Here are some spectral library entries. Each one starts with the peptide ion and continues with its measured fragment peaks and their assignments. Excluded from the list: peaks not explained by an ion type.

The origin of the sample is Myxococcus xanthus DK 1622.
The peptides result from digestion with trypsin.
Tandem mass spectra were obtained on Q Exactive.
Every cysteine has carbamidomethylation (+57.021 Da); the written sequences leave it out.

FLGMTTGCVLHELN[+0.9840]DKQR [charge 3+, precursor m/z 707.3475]
1469.729 / 5 y12
1153.592 / 15 y9
1040.512 / 25 y8
986.979 / 5 y17(2+)
930.441 / 74 y16(2+)
921.433 / 14 y16-H2O(2+)
903.457 / 18 y7
901.931 / 8 y15(2+)
836.410 / 34 y14(2+)
785.887 / 18 y13(2+)
774.411 / 20 y6
735.361 / 15 y12(2+)
661.327 / 21 y5
546.301 / 37 y4
520.761 / 7 y8(2+)
431.273 / 28 y3
318.182 / 36 b3
261.160 / 28 b2
233.165 / 100 a2
229.118 / 6 int(LN[+0.9840])
201.124 / 11 int(LN[+0.9840]-CO)
189.070 / 5 int(GM)
175.119 / 32 y1
171.113 / 5 int(LG)
159.077 / 5 int(TG)
ID confidence: very high, 99%

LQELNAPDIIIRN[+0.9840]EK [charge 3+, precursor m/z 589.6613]
1169.650 / 21 y10
1098.617 / 100 y9
1001.561 / 18 y8
886.534 / 28 y7
818.935 / 16 y14-NH3(2+)
773.455 / 36 y6
698.889 / 15 y12(2+)
660.366 / 28 y5
642.348 / 19 y11(2+)
549.810 / 50 y9(2+)
371.193 / 35 b3
357.177 / 29 int(ELN)
339.166 / 46 int(ELN-H2O)
326.171 / 18 int(PDI)
276.155 / 29 y2
258.145 / 42 y2-H2O
242.150 / 84 b2
225.123 / 57 b2-NH3
147.113 / 28 y1
130.086 / 18 y1-NH3
129.102 / 59 y1-H2O
ID confidence: very high, 98%

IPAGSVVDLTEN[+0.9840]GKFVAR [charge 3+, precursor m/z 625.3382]
1349.695 / 21 y12
1250.637 / 50 y11
1135.618 / 27 y10
1022.527 / 59 y9
921.482 / 71 y8
880.966 / 16 y17(2+)
832.438 / 40 y16(2+)
796.921 / 39 y15(2+)
792.437 / 100 y7
739.399 / 27 b8
677.409 / 65 y6
675.358 / 49 y12(2+)
587.644 / 67 y17(3+)
568.309 / 19 y10(2+)
511.769 / 17 y9(2+)
492.292 / 42 y4
412.217 / 20 int(PAGSV)
396.723 / 32 y7(2+)
345.225 / 18 y3
339.208 / 56 b4
313.150 / 24 int(PAGS)
246.157 / 29 y2
244.129 / 18 int(GSV)
226.119 / 74 int(PAG)
211.144 / 30 b2
183.149 / 44 a2
175.119 / 64 y1
ID confidence: very high, 99%

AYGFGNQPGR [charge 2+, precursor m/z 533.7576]
832.406 / 74 y8
815.380 / 3 y8-NH3
775.385 / 15 y7
628.315 / 49 y6
571.296 / 12 y5
457.252 / 4 y4
329.193 / 32 y3
312.167 / 11 y3-NH3
292.129 / 19 b3
235.108 / 33 b2
207.113 / 100 a2
205.098 / 3 int(GF)
177.101 / 13 int(GF-CO)
175.119 / 32 y1
158.093 / 4 y1-NH3
136.076 / 97 immonium Y
120.081 / 46 immonium F
112.088 / 4 immonium R-NH3
101.072 / 3 immonium Q
84.045 / 9 immonium Q-NH3
ID confidence: very high, 99%

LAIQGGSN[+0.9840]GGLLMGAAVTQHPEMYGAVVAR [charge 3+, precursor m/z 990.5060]
1887.913 / 9 y18
1756.880 / 17 y17
1699.861 / 4 y16
1628.823 / 12 y15
1557.786 / 12 y14
1458.716 / 32 y13
1357.664 / 11 y12
1336.658 / 4 y27(2+)
1328.142 / 19 y27-NH3(2+)
1272.627 / 61 y26(2+)
1264.117 / 12 y26-NH3(2+)
1244.118 / 20 y25(2+)
1229.609 / 34 y11
1215.607 / 14 y24(2+)
1172.083 / 28 y23(2+)
1114.570 / 34 y22(2+)
1092.550 / 100 y10
1086.060 / 16 y21(2+)
1057.552 / 6 y20(2+)
1001.008 / 29 y19(2+)
995.498 / 4 y9
944.463 / 39 y18(2+)
891.436 / 6 y27(3+)
878.944 / 38 y17(2+)
866.451 / 8 y8
850.435 / 8 y16(2+)
814.915 / 13 y15(2+)
779.393 / 8 y14(2+)
735.415 / 9 y7
729.861 / 12 y13(2+)
615.310 / 7 y11(2+)
606.303 / 4 y11-H2O(2+)
572.352 / 11 y6
426.271 / 10 b4
370.210 / 8 int(AIQG)
345.224 / 7 y3
313.187 / 12 int(AIQ)
299.171 / 9 int(IQG)
298.212 / 20 b3
246.157 / 6 y2
242.150 / 40 int(IQ)
ID confidence: very high, 99%